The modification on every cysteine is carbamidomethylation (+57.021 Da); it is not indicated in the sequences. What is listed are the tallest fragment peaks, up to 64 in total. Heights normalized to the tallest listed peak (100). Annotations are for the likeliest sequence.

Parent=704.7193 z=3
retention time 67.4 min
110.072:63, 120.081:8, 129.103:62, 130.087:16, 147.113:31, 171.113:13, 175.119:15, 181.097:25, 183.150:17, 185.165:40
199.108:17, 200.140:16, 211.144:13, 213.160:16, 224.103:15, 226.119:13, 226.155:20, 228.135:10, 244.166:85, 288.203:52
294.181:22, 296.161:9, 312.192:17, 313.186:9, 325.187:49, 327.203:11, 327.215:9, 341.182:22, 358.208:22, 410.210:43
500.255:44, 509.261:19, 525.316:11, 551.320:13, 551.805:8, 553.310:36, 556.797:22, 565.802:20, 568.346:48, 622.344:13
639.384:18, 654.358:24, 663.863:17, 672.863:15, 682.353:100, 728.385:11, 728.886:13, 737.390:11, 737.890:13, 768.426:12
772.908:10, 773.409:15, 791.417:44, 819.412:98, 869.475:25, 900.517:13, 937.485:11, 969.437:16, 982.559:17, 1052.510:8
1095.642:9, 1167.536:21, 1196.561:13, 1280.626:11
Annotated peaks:
  147.113 y1+ +K
  244.166 y2+ +P
  358.208 y3+ +N
  568.346 y5+ +PL
  639.384 y6+ +A
  768.426 y7+ +E
  869.475 y8+ +T
  982.559 y9+ +L
  1095.642 y10+ +L
  327.215 b3+ +RVA
  553.310 b5+ +PE
  682.353 b6+ +E
  819.412 b7+ +H
  410.210 b7++
  509.261 b9++ +PT
  565.802 b10++ +L
  622.344 b11++ +L
  672.863 b12++ +T
  737.390 b13++ +E
  772.908 b14++ +A
  129.103 y1-H2O+
  130.087 y1-NH3+
  226.155 y2-H2O+
  341.182 y3-NH3+
  551.320 y5-NH3+
  120.081 b2-NH3++
  500.255 b9-H2O++
  556.797 b10-H2O++
  663.863 b12-H2O++
  728.385 b13-H2O++
  525.316 a5+
  654.358 a6+
  791.417 a7+
  171.113 internal VA
  181.097 internal PT-H2O
  183.150 internal PL-CO
  199.108 internal PT
  200.140 internal LN-CO
  211.144 internal PL
  228.135 internal LN
  294.181 internal PTL-H2O
  312.192 internal PTL
  325.187 internal PLN
  110.072 immonium H
  728.886 b13-H2O++ M+1
  737.890 b13++ M+1
  773.409 b14++ M+1
Rank 1: RVAPEEHPTLLTEAPLNPK 0.99
Chemical formula: C94H154N26O29; Calculated monoisotopic mass: 2111.1375 Da; Precursor error: -0.7 ppm; Bonds covered: 13 of 18; Cleavage: one end was not made by the enzyme

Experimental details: In terms of species, the sample is from Mus musculus. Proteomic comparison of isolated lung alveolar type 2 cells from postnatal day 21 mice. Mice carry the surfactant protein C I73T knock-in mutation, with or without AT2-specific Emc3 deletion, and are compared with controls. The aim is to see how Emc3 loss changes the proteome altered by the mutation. Experimental condition: strain: C57BL/6J; material: isolated lung alveolar type 2 cells; genotype: Sftpc I73T knock-in (I73T/CreERT). The protein sample was treated with trypsin for digestion. MS2 spectra: HCD, acquired on Q Exactive HF.